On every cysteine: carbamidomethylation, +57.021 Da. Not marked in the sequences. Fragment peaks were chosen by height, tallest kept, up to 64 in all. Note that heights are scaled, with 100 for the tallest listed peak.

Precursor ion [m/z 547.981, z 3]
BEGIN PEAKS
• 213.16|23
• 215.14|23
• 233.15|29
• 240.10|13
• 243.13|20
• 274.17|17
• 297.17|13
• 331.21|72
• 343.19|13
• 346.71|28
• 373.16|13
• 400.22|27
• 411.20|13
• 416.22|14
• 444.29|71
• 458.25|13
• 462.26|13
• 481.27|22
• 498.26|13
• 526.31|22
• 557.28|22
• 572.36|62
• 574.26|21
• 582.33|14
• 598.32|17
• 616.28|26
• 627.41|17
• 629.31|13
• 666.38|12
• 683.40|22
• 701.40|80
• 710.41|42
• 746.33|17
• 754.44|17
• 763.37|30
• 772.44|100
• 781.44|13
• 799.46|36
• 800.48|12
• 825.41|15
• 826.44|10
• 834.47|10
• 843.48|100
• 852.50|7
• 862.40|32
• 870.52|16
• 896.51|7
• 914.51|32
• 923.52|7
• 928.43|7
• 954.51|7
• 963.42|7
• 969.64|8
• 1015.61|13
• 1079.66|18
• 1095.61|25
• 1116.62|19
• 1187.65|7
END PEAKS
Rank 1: VLELATTAAAEQLGVR
ID confidence: almost certain
Share of listed intensity explained: 52%
Neutral mass: 1640.921 Da
Assignments: b2 (213.16), y3 (331.21), y4 (444.29), y5 (572.36), y6-H2O (683.40), y6 (701.40), b7-H2O (710.41), y7-H2O (754.44), y7 (772.44), b8-H2O (781.44), b8 (799.46), y8-NH3 (826.44), y8 (843.48), b9-H2O (852.50), y9-H2O (896.51), y9 (914.51), b10-H2O (923.52), y11 (1116.62), y12 (1187.65)

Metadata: Species of origin: Xenopus laevis. The sample: material: chromatin immunoprecipitate from sperm nuclei replicated in egg extract; extract: formaldehyde cross-linked chromatin immunoprecipitation, in-gel tryptic digest. Protease for the digest: trypsin. The instrument in this experiment was TripleTOF 4600.